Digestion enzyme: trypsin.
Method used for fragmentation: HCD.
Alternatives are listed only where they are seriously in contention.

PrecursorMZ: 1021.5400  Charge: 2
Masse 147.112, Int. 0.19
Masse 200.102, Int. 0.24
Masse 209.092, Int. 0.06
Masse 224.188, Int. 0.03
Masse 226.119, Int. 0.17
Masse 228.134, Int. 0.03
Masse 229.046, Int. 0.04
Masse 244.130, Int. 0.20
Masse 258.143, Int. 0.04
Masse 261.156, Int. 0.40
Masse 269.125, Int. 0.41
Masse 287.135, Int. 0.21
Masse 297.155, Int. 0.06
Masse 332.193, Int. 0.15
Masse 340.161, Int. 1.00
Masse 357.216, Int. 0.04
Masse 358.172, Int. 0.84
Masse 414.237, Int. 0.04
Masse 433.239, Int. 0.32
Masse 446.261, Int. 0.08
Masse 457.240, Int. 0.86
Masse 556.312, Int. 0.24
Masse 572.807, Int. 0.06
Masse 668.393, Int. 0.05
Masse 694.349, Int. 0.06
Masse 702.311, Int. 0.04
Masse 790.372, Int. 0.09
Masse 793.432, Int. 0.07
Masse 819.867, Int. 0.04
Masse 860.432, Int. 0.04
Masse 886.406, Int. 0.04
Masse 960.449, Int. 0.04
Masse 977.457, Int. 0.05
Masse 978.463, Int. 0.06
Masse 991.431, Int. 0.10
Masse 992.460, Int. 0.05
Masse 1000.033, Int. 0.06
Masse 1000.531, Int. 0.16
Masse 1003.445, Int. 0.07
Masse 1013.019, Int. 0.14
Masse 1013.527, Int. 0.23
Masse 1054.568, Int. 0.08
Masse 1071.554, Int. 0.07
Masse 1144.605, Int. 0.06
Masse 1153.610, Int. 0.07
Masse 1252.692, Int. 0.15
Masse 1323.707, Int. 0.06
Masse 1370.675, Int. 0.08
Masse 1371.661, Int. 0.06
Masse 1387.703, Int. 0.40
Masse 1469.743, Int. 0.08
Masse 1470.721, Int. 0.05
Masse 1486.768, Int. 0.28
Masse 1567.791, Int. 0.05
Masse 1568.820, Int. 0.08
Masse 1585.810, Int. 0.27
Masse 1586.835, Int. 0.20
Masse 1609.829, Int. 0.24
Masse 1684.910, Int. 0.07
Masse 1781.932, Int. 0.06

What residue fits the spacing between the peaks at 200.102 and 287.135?
The gap equals 87.033 and corresponds to serine (S), which has a residue mass of 87.032.

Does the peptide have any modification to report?
Yes. On the peptide: carbamylation on the N-terminus.

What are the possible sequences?
[Carbamyl]-GVSAVVVGADRVVANGDTANK (99%)

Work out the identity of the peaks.
340.161 (b4-H2O) | 457.240 (b5) | 358.172 (b4) | 269.125 (b3-H2O) | 261.156 (y2) | 1387.703 (y14) | 433.239 (y4) | 1486.768 (y15) | 1585.810 (y16) | 200.102 (b2) | 556.312 (b6) | 1609.829 (b17) | 1013.527 (parent-NH3++ M+1) | 287.135 (b3) | 244.130 (y2-NH3) | 147.112 (y1) | 1252.692 (b13) | 332.193 (y3) | 1013.019 (parent-NH3++) | 790.372 (y8) | 1568.820 (y16-NH3) | 1469.743 (y15-NH3) | 1370.675 (y14-NH3) | 1054.568 (b11) | 1684.910 (y17) | 793.432 (y16++) | 1153.610 (b12) | 1781.932 (b19) | 1144.605 (y11) | 694.349 (y14++) | 572.807 (y11++) | 1567.791 (y16-H2O) | 702.311 (y7-NH3) | 258.143 (internal-VSA) | 357.216 (internal-VSAV) | 228.134 (internal-VGA)

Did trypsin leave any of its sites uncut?
Count: 1. Location: after R11.